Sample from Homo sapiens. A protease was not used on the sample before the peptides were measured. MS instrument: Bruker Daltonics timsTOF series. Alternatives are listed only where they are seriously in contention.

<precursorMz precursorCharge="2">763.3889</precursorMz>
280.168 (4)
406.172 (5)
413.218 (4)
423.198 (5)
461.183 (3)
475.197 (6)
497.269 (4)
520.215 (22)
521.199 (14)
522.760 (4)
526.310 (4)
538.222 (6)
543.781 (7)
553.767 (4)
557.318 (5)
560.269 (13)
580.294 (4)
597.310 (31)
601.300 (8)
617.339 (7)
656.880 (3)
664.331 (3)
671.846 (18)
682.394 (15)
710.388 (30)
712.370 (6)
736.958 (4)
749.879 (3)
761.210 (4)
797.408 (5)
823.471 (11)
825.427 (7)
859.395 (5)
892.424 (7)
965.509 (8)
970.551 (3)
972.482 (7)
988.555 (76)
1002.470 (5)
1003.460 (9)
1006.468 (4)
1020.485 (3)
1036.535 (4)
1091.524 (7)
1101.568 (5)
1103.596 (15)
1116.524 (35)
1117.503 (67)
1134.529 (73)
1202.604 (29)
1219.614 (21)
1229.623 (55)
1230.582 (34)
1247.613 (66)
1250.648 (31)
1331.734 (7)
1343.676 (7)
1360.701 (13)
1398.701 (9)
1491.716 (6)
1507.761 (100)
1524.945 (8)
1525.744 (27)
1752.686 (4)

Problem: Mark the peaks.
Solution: y8 at 988.555, y9 at 1103.596, y10 at 1250.648, b3 at 423.198, b4 at 538.222, b7 at 892.424, b8 at 1020.485, b9 at 1134.529, b10 at 1247.613, b11 at 1360.701, y8-H2O at 970.551, y9-NH3²⁺ at 543.781, b3-NH3 at 406.172, b4-H2O at 520.215, b4-NH3 at 521.199, b8-H2O at 1002.470, b8-NH3 at 1003.460, b9-H2O at 1116.524, b9-NH3 at 1117.503, b10-NH3 at 1230.582, b11-NH3 at 1343.676, b11-H2O²⁺ at 671.846, a10 at 1219.614, PRTQN internal at 597.310, PRTQNI internal at 710.388

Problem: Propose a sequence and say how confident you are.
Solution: QFFDPRTQNILF (0.99)

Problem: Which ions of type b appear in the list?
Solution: b3, b4, b7, b8, b9, b10 and b11.

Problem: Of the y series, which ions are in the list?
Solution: y8, y9 and y10.

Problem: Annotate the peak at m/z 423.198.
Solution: Identity of m/z 423.198: b3 - the first 3 residues (QFF), charge 1+.